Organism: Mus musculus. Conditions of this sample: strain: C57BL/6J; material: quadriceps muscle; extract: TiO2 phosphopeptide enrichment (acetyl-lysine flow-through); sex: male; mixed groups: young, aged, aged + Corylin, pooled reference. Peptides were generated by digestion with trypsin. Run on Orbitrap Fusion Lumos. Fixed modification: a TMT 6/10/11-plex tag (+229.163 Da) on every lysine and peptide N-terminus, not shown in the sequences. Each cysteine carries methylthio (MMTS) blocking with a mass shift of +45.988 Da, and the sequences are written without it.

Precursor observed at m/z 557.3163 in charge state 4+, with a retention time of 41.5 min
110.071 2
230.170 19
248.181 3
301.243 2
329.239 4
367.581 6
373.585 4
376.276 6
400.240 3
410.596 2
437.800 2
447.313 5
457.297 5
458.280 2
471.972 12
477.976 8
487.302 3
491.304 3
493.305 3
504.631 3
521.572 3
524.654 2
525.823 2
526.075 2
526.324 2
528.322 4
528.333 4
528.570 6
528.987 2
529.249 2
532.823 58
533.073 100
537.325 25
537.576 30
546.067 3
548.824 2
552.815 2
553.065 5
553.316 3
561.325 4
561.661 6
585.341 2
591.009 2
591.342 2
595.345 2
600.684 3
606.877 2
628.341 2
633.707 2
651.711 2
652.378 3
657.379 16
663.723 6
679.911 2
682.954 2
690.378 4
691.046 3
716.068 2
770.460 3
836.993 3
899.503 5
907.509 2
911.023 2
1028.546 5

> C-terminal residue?
Lysine [K].

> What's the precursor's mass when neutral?
Result 2225.236 Da; calc: (m/z − 1.00728) × 4.

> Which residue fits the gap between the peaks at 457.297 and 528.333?
The gap is 71.036, which matches alanine (A), residue mass 71.037.

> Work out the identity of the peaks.
ion	m/z
y1 +K	376.276
y2 +A	447.313
y6^3	400.240
b1 +V	329.239
b2 +Q	457.297
b3 +A	528.333
b4 +E	657.379
b5 +L	770.460
b6 +E	899.503
b7 +E	1028.546
b9^2 +AR	628.341
y6-NH3^2	591.342
y8-H3PO4^2	679.911
a1	301.243
prec-H3PO4^4	532.823
prec-H2O^4	552.815
prec-NH3^4	553.065
cleaved tag	230.170
prec-H3PO4^4 iso1	533.073
prec-NH3^4 iso1	553.316

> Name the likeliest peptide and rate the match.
{"VQAELEEARKS(+79.97)AK": 0.99}

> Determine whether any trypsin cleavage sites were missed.
Yes: after R9 and K10 (2 in all).